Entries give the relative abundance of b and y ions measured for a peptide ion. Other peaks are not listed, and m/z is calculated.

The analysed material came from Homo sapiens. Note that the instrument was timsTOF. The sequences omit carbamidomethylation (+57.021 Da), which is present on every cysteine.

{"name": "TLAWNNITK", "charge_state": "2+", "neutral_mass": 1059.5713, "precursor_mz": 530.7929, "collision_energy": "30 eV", "data": {"215.139": [57, "b2"], "286.176": [45, "b3"], "361.245": [29, "y3"], "475.287": [33, "y4"], "589.330": [22, "y5"], "700.341": [21, "b6"], "775.410": [24, "y6"], "813.425": [24, "b7"], "846.447": [100, "y7"], "914.473": [13, "b8"], "959.531": [23, "y8"]}}

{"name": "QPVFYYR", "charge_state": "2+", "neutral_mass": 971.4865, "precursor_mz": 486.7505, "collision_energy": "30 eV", "data": {"338.182": [15, "y2"], "501.246": [76, "y3"], "648.314": [100, "y4"], "747.382": [78, "y5"], "844.435": [13, "y6"]}}

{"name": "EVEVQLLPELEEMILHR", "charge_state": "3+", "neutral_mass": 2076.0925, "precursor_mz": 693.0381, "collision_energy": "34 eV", "data": {"358.161": [45, "b3"], "425.262": [25, "y3"], "585.288": [35, "b5"], "633.829": [100, "y10++"], "669.386": [36, "y5"], "690.371": [44, "y11++"], "698.372": [38, "b6"], "746.913": [63, "y12++"], "798.429": [39, "y6"], "810.943": [14, "y13++"], "811.456": [35, "b7"], "927.472": [45, "y7"], "974.532": [26, "y16++"], "1040.556": [21, "y8"], "1266.651": [33, "y10"]}}

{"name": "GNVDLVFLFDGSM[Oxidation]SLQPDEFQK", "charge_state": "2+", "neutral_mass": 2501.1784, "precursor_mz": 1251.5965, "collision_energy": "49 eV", "data": {"598.320": [100, "b6"], "763.362": [44, "y6"], "858.472": [47, "b8"], "891.421": [53, "y7"], "1005.540": [85, "b9"], "1091.537": [37, "y9"], "1497.653": [86, "y13"], "1498.688": [73, "b14"], "1644.721": [52, "y14"]}}

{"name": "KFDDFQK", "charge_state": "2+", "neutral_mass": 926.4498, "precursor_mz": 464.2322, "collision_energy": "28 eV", "data": {"275.171": [61, "y2"], "391.198": [47, "b3"], "422.240": [70, "y3"], "506.225": [32, "b4"], "537.267": [49, "y4"], "652.294": [69, "y5"], "653.293": [76, "b5"], "781.352": [35, "b6"], "799.362": [100, "y6"]}}

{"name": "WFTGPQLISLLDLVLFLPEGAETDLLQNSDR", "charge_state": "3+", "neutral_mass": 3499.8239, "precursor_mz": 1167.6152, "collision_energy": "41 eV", "data": {"435.203": [86, "b3"], "619.279": [100, "y5"], "772.863": [59, "y14++"], "1544.719": [34, "y14"], "1657.803": [81, "y15"]}}

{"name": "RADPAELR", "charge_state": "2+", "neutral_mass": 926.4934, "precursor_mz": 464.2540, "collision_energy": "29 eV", "data": {"228.146": [17, "b2"], "288.203": [19, "y2"], "343.172": [28, "b3"], "417.246": [13, "y3"], "440.225": [36, "b4"], "488.283": [7, "y4"], "511.262": [19, "b5"], "585.336": [100, "y5"], "640.305": [32, "b6"], "700.362": [24, "y6"], "753.389": [11, "b7"], "771.400": [14, "y7"]}}